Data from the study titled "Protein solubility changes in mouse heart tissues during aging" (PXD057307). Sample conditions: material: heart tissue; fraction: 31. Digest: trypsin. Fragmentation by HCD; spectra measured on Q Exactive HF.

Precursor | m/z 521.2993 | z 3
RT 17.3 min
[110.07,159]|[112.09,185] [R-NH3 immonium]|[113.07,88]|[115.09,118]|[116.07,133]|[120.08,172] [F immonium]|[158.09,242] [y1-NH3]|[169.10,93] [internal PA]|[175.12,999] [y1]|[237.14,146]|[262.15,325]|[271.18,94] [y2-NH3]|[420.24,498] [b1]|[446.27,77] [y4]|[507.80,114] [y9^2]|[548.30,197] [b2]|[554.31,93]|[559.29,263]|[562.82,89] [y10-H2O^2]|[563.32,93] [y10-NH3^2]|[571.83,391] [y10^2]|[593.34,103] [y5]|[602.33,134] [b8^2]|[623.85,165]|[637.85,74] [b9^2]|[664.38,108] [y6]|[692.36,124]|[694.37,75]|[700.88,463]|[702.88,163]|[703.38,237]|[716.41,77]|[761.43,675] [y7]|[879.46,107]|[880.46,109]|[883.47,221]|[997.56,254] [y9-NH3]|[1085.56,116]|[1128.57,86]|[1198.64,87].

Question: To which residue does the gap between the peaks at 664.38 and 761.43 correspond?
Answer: The distance between the peaks is 97.05, which fits the residue mass of proline (P), 97.05.

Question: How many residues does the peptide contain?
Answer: It contains 11 residues.

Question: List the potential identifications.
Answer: [+304.2071]-DQPRPAFSAIR (prob. 99%)

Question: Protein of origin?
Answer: Complement C1q subcomponent subunit A (C1qa, P98086), residues 111 to 121.

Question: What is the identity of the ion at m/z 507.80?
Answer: What appears at m/z 507.80 is y9^2, namely the last 9 residues (PRPAFSAIR), charge 2+.

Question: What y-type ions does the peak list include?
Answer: y1, y4, y5, y6, y7, y9 and y10.

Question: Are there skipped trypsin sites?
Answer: No.